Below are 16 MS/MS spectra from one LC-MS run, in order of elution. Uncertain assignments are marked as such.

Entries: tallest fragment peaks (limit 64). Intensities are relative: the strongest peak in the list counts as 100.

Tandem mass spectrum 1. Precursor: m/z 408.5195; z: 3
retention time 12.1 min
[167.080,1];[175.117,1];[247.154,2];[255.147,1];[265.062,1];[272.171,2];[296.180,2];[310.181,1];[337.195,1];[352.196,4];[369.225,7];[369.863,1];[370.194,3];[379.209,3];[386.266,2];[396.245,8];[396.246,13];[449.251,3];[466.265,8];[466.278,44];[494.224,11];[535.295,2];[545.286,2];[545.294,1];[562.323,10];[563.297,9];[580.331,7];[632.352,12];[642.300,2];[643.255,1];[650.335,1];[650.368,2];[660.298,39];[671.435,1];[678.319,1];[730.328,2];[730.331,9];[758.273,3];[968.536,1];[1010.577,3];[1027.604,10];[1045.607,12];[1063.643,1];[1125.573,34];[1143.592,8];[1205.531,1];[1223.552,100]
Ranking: {"RRT(ph)PS(ph)PPPR": "99%"}
Share of listed intensity explained: 38%; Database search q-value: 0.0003; Source protein: Serine and arginine repetitive matrix 1 (Srrm1, F7FND9); Position in protein: 597-605; Observed mass: 1222.537 Da
Fragment assignments: y1+ = 175.117, b4-H3PO4++ = 247.154, y2-NH3+ = 255.147, y2+ = 272.171, b2-NH3+ = 296.180, y3-NH3+ = 352.196, y3+ = 369.225, b3-H3PO4+ = 396.246, y4-NH3+ = 449.251, y4+ = 466.278, b3+ = 494.224, y5-H3PO4+ = 535.295, y6-H3PO4+ = 632.352, b5-H3PO4+ = 660.298, y6+ = 730.328, b5+ = 758.273

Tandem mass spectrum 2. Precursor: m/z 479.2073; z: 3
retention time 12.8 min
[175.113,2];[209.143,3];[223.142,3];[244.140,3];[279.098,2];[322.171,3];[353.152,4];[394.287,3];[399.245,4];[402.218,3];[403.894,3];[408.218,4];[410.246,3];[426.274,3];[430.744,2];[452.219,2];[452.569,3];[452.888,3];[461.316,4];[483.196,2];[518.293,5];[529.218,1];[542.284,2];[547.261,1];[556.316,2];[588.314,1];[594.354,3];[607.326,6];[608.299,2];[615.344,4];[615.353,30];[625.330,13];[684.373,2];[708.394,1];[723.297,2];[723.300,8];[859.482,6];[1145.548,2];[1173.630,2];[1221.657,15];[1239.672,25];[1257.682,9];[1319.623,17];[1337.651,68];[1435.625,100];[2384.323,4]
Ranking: {"RSS(ph)RSS(ph)PELTR": "40%", "RSSRS(ph)S(ph)PELTR": "30%", "RSS(ph)RS(ph)SPELTR": "15%"}
Source protein: Serine/arginine repetitive matrix 2 (Srrm2, A0A8I6A2Y2); Position in protein: 1648-1658; Observed mass: 1434.600 Da
Fragment assignments (first sequence): b2+ = 244.140, y4+ = 518.293, y5+ = 615.344, y6-H3PO4+ = 684.373, b6-H3PO4+ = 723.297

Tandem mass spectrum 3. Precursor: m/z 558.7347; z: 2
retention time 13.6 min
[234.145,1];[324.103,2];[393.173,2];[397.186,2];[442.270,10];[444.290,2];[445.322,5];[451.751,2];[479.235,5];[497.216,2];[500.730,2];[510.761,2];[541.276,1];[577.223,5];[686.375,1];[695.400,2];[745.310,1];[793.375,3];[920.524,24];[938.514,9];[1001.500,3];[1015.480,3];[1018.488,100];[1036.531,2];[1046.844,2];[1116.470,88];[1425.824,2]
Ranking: {"S(ph)RPSS(ph)PAVR": "80%", "S(ph)RPS(ph)SPAVR": "10%"}
Observed mass: 1115.455 Da
Fragment assignments (first sequence): b2+ = 324.103, y7++ = 397.186, y4+ = 442.270, b5-H3PO4+ = 577.223, b7-H3PO4+ = 745.310, y7+ = 793.375

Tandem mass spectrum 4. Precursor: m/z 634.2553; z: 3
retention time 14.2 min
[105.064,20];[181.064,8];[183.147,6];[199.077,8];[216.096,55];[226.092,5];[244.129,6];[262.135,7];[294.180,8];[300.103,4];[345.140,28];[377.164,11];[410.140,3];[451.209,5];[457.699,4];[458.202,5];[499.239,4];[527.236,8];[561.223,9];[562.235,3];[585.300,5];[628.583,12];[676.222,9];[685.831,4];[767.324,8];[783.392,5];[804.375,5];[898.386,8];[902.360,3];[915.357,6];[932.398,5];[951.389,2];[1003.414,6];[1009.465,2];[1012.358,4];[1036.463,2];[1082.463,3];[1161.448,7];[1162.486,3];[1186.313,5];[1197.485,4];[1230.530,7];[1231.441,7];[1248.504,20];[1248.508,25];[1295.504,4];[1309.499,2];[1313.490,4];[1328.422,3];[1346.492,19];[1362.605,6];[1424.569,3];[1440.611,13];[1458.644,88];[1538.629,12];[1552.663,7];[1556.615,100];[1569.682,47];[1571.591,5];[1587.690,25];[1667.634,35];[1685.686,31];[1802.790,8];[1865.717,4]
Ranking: {"SQEPISNDQKDS(ph)DDDK": "70%"}
Observed mass: 1899.744 Da
Fragment assignments: b2+ = 216.096, y2-H2O+ = 244.129, y2+ = 262.135, b3+ = 345.140, y3+ = 377.164, y5-H3PO4+ = 561.223, p-NH3+++ = 628.583, y8-H3PO4+ = 932.398, y8-H2O+ = 1012.358, y10-H3PO4+ = 1161.448, y11-H3PO4+ = 1248.504, y11+ = 1346.492, y13-H3PO4+ = 1458.644, y13-H2O+ = 1538.629, y13+ = 1556.615, y14-H3PO4+ = 1587.690, y14-H2O+ = 1667.634, y14+ = 1685.686

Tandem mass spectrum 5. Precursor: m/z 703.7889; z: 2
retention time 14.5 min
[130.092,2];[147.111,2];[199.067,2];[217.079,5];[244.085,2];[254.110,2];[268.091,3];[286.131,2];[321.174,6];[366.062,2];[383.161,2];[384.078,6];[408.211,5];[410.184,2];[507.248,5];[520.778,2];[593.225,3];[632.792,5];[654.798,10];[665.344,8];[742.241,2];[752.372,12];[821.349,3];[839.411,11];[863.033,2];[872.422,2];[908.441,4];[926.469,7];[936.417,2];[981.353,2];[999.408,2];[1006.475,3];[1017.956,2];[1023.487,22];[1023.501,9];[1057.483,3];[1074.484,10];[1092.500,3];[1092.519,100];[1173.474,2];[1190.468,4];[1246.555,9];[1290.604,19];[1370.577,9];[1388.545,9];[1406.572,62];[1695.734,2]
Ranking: {"DTS(ph)PSSSSAVSSSK": "98%"}
Share of listed intensity explained: 48%; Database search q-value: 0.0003; Source protein: Periphilin 1 (Pphln1, A0A8I6A7X8); Position in protein: 287-300; Observed mass: 1405.563 Da
Fragment assignments: y1+ = 147.111, b2+ = 217.079, y3+ = 321.174, b4-H3PO4+ = 383.161, b3+ = 384.078, y4+ = 408.211, p-H3PO4++ = 654.798, y7+ = 665.344, b7+ = 742.241, y8+ = 752.372, y9+ = 839.411, y10-H2O+ = 908.441, b10-H2O+ = 981.353, y11-NH3+ = 1006.475, y11+ = 1023.501, y12-H3PO4+ = 1092.519, y12-NH3+ = 1173.474

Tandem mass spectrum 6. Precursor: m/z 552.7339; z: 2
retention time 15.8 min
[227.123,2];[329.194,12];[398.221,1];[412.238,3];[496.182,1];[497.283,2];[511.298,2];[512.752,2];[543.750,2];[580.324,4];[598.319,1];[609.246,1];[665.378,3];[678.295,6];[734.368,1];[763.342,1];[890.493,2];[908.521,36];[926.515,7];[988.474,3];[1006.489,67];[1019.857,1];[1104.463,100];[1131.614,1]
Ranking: {"SRVS(ph)VS(ph)PGR": "50%", "S(ph)RVSVS(ph)PGR": "35%"}
Observed mass: 1103.453 Da
Fragment assignments (first sequence): y3+ = 329.194, y4-H3PO4+ = 398.221, b4-H3PO4+ = 412.238, y4+ = 496.182, y5-H3PO4+ = 497.283, b5-H3PO4+ = 511.298, b6-H3PO4+ = 678.295, y7-H3PO4+ = 763.342, p+ = 1104.463

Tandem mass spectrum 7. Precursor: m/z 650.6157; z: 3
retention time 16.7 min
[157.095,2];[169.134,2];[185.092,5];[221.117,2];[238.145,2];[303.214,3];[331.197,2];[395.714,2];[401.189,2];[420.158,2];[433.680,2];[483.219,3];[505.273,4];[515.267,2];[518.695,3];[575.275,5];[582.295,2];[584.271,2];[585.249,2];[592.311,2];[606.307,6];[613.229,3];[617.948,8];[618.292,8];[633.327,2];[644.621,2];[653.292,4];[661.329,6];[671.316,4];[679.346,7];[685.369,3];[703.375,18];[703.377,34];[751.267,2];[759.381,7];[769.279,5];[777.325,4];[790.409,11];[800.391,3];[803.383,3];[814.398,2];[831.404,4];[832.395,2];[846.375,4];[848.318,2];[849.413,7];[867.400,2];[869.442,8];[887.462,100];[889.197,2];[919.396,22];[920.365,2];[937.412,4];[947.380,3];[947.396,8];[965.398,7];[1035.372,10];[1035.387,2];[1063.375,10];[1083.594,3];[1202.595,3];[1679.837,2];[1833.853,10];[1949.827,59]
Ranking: {"TSS(ph)KESS(ph)PVPSPTSDRK": "50%", "TSS(ph)KES(ph)SPVPSPTSDRK": "20%", "TSSKES(ph)S(ph)PVPSPTSDRK": "10%", "T(ph)SSKESS(ph)PVPSPTSDRK": "10%"}
Source protein: Spectrin beta chain (Sptbn1, A6JQC5); Position in protein: 2158-2174; Observed mass: 1948.825 Da
Fragment assignments (first sequence): PS internal = 185.092, y2+ = 303.214, y7++ = 395.714, y4+ = 505.273, b5+ = 613.229, p-H3PO4+++ = 617.948, p-H2O+++ = 644.621, y6-H2O+ = 685.369, y6+ = 703.375, b7-H3PO4+ = 769.279, y7+ = 790.409, y15-H3PO4++ = 832.395, y8-H2O+ = 869.442, y8+ = 887.462, b9-H3PO4+ = 965.398, a9+ = 1035.387, b9+ = 1063.375, y10+ = 1083.594, p+ = 1949.827

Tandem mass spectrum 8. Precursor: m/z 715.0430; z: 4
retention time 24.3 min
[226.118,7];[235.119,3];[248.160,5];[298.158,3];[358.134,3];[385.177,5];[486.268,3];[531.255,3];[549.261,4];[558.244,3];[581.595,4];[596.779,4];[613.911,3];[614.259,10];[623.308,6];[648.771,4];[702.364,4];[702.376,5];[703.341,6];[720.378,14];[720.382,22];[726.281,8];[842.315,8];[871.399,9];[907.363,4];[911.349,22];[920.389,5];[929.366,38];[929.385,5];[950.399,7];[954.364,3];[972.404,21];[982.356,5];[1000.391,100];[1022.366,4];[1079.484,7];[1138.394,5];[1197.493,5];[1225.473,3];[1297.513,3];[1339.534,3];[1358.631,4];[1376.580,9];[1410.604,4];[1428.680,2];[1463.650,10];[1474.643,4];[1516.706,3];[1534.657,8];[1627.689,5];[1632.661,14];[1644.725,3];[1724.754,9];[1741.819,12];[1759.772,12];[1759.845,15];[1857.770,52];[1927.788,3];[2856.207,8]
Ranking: {"(pyro)-QDASERGDSAPQASS(ph)DLEDDPHTHTK": "45%", "(pyro)-QDASERGDSAPQAS(ph)SDLEDDPHTHTK": "45%"}
Source protein: 2-oxo-4-hydroxy-4-carboxy-5-ureidoimidazoline decarboxylase (Urad, M0RCU5); Position in protein: 185-210; Observed mass: 2856.143 Da
Fragment assignments (first sequence): PQ internal = 226.118, PH internal = 235.119, y2+ = 248.160, y4+ = 486.268, y10++ = 596.779, b13++ = 648.771, y6-H2O+ = 702.364, y6-NH3+ = 703.341, y6+ = 720.378, b8+ = 842.315, b9-H2O+ = 911.349, y16-H2O++ = 920.389, b9+ = 929.366, y16++ = 929.385, b18++ = 954.364, a10+ = 972.404, b10+ = 1000.391, y9+ = 1079.484, y13-H3PO4+ = 1463.650, y14-H3PO4+ = 1534.657, y14+ = 1632.661, y16-H3PO4+ = 1759.772, y16+ = 1857.770

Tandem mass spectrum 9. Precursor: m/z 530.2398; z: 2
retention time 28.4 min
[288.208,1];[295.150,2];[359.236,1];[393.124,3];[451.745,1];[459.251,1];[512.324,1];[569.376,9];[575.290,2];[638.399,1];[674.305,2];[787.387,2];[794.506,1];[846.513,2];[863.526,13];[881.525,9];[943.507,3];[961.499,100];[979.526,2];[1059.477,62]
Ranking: {"S(ph)RS(ph)PLAIR": "90%"}
Share of listed intensity explained: 38%; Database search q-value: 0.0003; Observed mass: 1058.465 Da
Fragment assignments: y2+ = 288.208, y3+ = 359.236, b3-H3PO4+ = 393.124, y5+ = 569.376, y6-H3PO4+ = 638.399, b6-H3PO4+ = 674.305, b7-H3PO4+ = 787.387, y7-H3PO4+ = 794.506, p+ = 1059.477

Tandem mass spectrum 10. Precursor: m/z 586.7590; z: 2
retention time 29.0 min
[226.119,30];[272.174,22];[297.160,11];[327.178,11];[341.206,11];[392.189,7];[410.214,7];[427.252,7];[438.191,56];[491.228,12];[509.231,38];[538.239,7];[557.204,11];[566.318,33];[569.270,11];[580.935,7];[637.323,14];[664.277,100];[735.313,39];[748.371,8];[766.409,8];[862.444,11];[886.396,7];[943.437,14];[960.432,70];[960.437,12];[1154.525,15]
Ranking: {"(pyro)-QTPQAPQS(ph)PR": "90%"}
Share of listed intensity explained: 65%; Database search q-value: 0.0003; Source protein: Nucleoprotein TPR (Tpr, F1MA98); Position in protein: 2063-2072; Observed mass: 1171.503 Da
Fragment assignments: PQ internal = 226.119, y2+ = 272.174, b4+ = 438.191, b5-H2O+ = 491.228, b5+ = 509.231, y5+ = 664.277, y6+ = 735.313, y8-H3PO4+ = 862.444, y8+ = 960.432

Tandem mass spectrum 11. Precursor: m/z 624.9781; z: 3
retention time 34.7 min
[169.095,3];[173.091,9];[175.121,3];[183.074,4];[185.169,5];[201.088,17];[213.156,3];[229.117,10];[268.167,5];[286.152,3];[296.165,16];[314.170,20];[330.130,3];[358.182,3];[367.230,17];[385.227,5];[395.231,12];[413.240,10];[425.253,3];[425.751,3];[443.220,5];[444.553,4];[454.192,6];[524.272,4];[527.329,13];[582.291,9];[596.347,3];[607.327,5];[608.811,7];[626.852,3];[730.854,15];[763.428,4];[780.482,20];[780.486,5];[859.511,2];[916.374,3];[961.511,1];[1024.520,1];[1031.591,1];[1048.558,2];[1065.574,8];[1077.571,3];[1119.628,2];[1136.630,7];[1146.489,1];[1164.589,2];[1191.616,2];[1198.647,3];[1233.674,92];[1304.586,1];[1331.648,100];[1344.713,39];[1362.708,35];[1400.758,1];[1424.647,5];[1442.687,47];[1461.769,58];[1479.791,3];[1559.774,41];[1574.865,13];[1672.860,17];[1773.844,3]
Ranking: {"EALVEPASES(ph)PRPALAR": "95%", "EALVEPAS(ph)ESPRPALAR": "5%"}
Share of listed intensity explained: 77%; Source protein: Na(+)/H(+) exchange regulatory cofactor NHE-RF1 (Nherf1, Q9JJ19); Position in protein: 268-284; Observed mass: 1871.912 Da
Fragment assignments (first sequence): a2+ = 173.091, y1+ = 175.121, b2-H2O+ = 183.074, b2+ = 201.088, VE internal = 229.117, b3-H2O+ = 296.165, b3+ = 314.170, b4-H2O+ = 395.231, b4+ = 413.240, y8-H3PO4++ = 425.253, b5-H2O+ = 524.272, y5+ = 527.329, y10++ = 582.291, y13++ = 730.854, y7+ = 780.482, y10-H3PO4+ = 1065.574, y11-H3PO4+ = 1136.630, y12-H3PO4+ = 1233.674, y12+ = 1331.648, y13-H3PO4+ = 1362.708, y13-H2O+ = 1442.687, y14-H3PO4+ = 1461.769, y14+ = 1559.774, y15-H3PO4+ = 1574.865, y15+ = 1672.860

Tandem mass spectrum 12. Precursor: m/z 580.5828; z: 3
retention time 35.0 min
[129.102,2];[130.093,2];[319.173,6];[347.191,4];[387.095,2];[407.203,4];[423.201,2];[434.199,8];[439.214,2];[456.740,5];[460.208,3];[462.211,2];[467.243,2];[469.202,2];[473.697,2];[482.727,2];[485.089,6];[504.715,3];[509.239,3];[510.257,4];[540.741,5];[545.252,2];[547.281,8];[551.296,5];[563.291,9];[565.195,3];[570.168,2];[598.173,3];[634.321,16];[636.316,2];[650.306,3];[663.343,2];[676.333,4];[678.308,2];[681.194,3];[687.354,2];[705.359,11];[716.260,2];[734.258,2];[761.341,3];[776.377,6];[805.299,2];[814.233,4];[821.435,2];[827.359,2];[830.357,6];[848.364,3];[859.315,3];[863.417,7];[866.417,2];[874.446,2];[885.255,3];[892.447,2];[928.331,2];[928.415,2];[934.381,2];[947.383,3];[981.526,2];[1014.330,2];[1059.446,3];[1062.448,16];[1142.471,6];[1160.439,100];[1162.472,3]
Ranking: {"S(ph)RTAS(ph)LTSAASIDGSR": "65%", "S(ph)RT(ph)ASLTSAASIDGSR": "15%", "SRT(ph)AS(ph)LTSAASIDGSR": "10%"}
Source protein: Protein NDRG2 (Ndrg2, Q8VBU2); Position in protein: 328-343; Observed mass: 1738.727 Da
Fragment assignments (first sequence): y3+ = 319.173, y9-H2O++ = 423.201, y4+ = 434.199, b9-H3PO4++ = 469.202, y5+ = 547.281, y6+ = 634.321, b6-H3PO4+ = 678.308, y7-H2O+ = 687.354, y7+ = 705.359, y8+ = 776.377, b7-H2O+ = 859.315, y9+ = 863.417

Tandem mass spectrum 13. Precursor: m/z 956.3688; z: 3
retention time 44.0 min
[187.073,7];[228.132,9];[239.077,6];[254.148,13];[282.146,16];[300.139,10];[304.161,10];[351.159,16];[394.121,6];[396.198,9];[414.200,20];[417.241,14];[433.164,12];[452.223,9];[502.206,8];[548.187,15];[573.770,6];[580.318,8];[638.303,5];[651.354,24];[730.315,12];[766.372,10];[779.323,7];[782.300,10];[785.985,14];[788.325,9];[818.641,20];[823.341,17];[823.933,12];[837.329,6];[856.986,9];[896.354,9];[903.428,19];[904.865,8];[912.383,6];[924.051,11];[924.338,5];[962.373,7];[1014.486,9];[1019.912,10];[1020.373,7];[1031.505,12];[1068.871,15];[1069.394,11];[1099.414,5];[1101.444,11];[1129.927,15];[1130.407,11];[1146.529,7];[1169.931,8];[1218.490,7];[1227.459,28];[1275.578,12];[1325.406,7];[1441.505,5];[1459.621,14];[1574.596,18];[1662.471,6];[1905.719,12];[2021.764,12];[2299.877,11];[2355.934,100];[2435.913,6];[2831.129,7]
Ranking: {"EGINPGYDDYADS(ph)DEDQHDAYLER": "99%"}
Share of listed intensity explained: 60%; Source protein: FACT complex subunit SSRP1 (Ssrp1, Q04931); Position in protein: 432-455; Observed mass: 2866.085 Da
Fragment assignments: b2+ = 187.073, b3-H2O+ = 282.146, y2+ = 304.161, b4-H2O+ = 396.198, b4+ = 414.200, y3+ = 417.241, y7++ = 452.223, y9++ = 573.770, y4+ = 580.318, y5+ = 651.354, y12-H3PO4++ = 730.315, y6+ = 766.372, y14-H3PO4++ = 823.341, y7+ = 903.428, y15-H3PO4++ = 904.865, y16-H3PO4++ = 962.373, y8-NH3+ = 1014.486, y17-H3PO4++ = 1019.912, y8+ = 1031.505, y17++ = 1068.871, y18-H3PO4++ = 1101.444, y19-H3PO4++ = 1129.927, y9+ = 1146.529, y19-H2O++ = 1169.931, y20++ = 1227.459, y10+ = 1275.578, y12-H3PO4+ = 1459.621, y16+ = 2021.764, y18+ = 2299.877, y20-H3PO4+ = 2355.934, y20-H2O+ = 2435.913

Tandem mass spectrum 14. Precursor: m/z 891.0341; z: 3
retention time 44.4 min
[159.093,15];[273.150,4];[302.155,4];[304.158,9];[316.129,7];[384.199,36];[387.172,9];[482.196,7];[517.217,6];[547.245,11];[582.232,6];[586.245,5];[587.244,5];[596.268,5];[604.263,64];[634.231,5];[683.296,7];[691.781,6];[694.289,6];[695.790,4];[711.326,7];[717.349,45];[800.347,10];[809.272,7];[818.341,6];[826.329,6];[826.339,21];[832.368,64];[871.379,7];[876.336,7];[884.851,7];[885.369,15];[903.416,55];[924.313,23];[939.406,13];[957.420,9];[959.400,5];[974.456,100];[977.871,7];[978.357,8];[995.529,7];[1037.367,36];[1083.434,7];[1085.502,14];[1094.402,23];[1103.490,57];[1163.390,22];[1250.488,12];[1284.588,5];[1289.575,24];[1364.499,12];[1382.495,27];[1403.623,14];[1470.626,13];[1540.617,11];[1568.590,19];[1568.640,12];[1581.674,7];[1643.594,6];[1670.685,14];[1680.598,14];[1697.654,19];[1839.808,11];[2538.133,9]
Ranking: {"RSAS(ph)PDDDLGSSNWEAADLGNEER": "85%", "RS(ph)ASPDDDLGSSNWEAADLGNEER": "15%"}
Share of listed intensity explained: 77%; Source protein: Small acidic protein (C1h11orf58, A6I8D2); Position in protein: 14-37; Observed mass: 2670.080 Da
Fragment assignments (first sequence): immonium W = 159.093, y2+ = 304.158, WE internal = 316.129, b4-H3PO4+ = 384.199, y4+ = 547.245, b11-H2O++ = 582.232, y5-H2O+ = 586.245, y5-NH3+ = 587.244, b6-H3PO4+ = 596.268, y5+ = 604.263, y6+ = 717.349, b15-H3PO4++ = 800.347, b7+ = 809.272, b8-H3PO4+ = 826.329, y7+ = 832.368, b17-H3PO4++ = 871.379, b16-NH3++ = 876.336, b16++ = 884.851, p-NH3+++ = 885.369, y8+ = 903.416, b8+ = 924.313, b9-H3PO4+ = 939.406, y9-NH3+ = 957.420, y9+ = 974.456, b18++ = 977.871, y10-H2O+ = 1085.502, b10+ = 1094.402, y10+ = 1103.490, b12-H2O+ = 1250.488, y11+ = 1289.575, b13-H2O+ = 1364.499, b13+ = 1382.495, y12+ = 1403.623, b14-H3PO4+ = 1470.626, b14+ = 1568.590, b16-H3PO4+ = 1670.685, b15-NH3+ = 1680.598, b15+ = 1697.654

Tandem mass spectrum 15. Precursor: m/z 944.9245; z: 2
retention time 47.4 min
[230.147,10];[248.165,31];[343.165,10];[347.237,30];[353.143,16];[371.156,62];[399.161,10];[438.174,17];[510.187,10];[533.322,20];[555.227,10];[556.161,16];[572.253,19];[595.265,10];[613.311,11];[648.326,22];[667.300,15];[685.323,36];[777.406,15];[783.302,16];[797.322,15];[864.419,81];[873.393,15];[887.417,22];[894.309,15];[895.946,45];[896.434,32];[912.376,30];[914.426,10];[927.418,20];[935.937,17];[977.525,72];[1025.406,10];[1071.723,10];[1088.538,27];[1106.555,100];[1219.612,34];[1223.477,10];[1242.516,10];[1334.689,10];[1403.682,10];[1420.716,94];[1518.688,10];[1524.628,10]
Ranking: {"S(ph)DSVSNLELSEDSVVTK": "80%", "SDS(ph)VSNLELSEDSVVTK": "20%"}
Observed mass: 1887.834 Da
Fragment assignments (first sequence): y2-H2O+ = 230.147, y2+ = 248.165, b4-H3PO4+ = 371.156, y5+ = 533.322, b5+ = 556.161, b7-H3PO4+ = 685.323, y7+ = 777.406, b7+ = 783.302, y8+ = 864.419, b8-H2O+ = 894.309, p-H3PO4++ = 895.946, p-H2O++ = 935.937, y9+ = 977.525, b9+ = 1025.406, y10-H2O+ = 1088.538, y10+ = 1106.555, b11-H2O+ = 1223.477, y13-NH3+ = 1403.682, y13+ = 1420.716, b14-H2O+ = 1524.628

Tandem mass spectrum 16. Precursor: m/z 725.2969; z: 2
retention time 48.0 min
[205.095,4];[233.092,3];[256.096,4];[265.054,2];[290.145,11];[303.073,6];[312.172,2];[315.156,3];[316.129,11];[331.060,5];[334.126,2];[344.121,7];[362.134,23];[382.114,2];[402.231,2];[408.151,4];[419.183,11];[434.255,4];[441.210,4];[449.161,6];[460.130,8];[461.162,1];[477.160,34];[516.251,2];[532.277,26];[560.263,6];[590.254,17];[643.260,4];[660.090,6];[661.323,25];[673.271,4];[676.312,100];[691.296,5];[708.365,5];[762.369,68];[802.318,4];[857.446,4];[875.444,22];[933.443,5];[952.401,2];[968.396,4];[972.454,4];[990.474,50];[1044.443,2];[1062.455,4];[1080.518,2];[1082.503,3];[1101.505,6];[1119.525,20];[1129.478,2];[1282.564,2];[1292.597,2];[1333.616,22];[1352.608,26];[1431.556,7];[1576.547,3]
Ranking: {"S(ph)YEDLTELEDR": "99%"}
Share of listed intensity explained: 71%; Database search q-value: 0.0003; Source protein: Vacuolar fusion protein MON1 homolog (Mon1a, B1WC06); Position in protein: 56-66; Observed mass: 1448.579 Da
Fragment assignments: b2-H3PO4+ = 233.092, y2+ = 290.145, a2+ = 303.073, b3-H3PO4+ = 362.134, y3+ = 419.183, b4-H3PO4+ = 477.160, y4+ = 532.277, y9++ = 560.263, b5-H3PO4+ = 590.254, y5+ = 661.323, p-H3PO4++ = 676.312, b6-H3PO4+ = 691.296, y6+ = 762.369, y7-H2O+ = 857.446, y7+ = 875.444, y8-H2O+ = 972.454, y8+ = 990.474, b9-H3PO4+ = 1062.455, y9-H2O+ = 1101.505, y9+ = 1119.525, y10+ = 1282.564

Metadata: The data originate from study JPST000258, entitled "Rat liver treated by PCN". The origin of the sample is Rattus rattus. Rats received repeated oral doses of the PXR agonist pregnenolone 16alpha-carbonitrile (PCN) for 7 days, and liver was analysed by transcriptomics, proteomics, phosphoproteomics and metabolomics to understand PXR roles in non-genotoxic signalling and energy homeostasis. Homogenate supernatant, membrane and cytosolic fractions were analysed. Conditions of this sample: material: liver. Proteolysis: trypsin. Instrument of acquisition: TripleTOF 5600.